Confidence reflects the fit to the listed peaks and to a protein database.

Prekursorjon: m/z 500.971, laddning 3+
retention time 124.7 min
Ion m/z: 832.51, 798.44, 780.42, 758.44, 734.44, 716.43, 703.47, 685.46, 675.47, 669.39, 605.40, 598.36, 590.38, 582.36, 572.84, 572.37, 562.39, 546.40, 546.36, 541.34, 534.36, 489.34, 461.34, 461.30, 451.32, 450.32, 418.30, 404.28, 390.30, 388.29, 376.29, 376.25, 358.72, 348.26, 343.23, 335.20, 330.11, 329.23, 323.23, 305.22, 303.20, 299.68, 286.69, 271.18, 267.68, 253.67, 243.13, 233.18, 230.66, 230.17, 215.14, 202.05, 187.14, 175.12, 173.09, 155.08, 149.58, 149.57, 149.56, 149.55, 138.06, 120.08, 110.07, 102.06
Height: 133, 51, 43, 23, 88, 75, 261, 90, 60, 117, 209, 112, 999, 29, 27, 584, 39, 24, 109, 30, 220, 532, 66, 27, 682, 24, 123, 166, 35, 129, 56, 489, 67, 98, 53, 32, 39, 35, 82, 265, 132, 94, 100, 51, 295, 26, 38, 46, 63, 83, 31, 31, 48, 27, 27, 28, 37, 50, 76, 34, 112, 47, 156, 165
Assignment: (+304.21)-AITIEAM(+15.99)K(+304.21)
Chance of being right: 0.99
Alternatives: nothing close
Mods: a TMTpro tag on the N-terminus, oxidation on M7 and a TMTpro tag on K8 | Formula: C54[13C]14H119N11[15N]4O19S | Explained intensity: 74% | Cleavages seen: 7 of 7 | Taxon: Mus musculus | Residues whose order the peaks leave open: none
Interpreted peaks: {"y(1)": 451.32, "y(2)": 598.36, "y(2)(2+)": 299.68, "y(3)": 669.39, "y(3)(2+)": 335.20, "y(4)": 798.44, "b(1)": 376.25, "b(2)": 489.34, "b(3)": 590.38, "b(4)": 703.47, "b(5)": 832.51, "y(2)-64": 534.36, "y(2)-64(2+)": 267.68, "y(3)-64": 605.40, "y(3)-64(2+)": 303.20, "y(4)-64": 734.44, "y(4)-18": 780.42, "b(3)-18": 572.37, "b(4)-18": 685.46, "a(1)": 348.26, "a(2)": 461.34, "a(3)": 562.39, "a(4)": 675.47, "internal IT-28": 187.14, "internal IT": 215.14, "internal IE": 243.13, "immonium E": 102.06, "tag ion": 305.22}

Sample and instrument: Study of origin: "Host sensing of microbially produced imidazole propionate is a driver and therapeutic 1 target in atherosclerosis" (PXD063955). The sample derives from Mus musculus. The study tests whether the microbial metabolite imidazole propionate (ImP) drives atherosclerosis through the imidazoline-1 receptor in myeloid cells. Mouse bone marrow-derived macrophages and embryonic fibroblasts were treated in vitro with or without ImP (10 µM), with or without the receptor antagonist AGN192403, for 3 h, then analysed by proteomics and phosphoproteomics. Enzyme: trypsin. Acquisition: HCD on Orbitrap Fusion.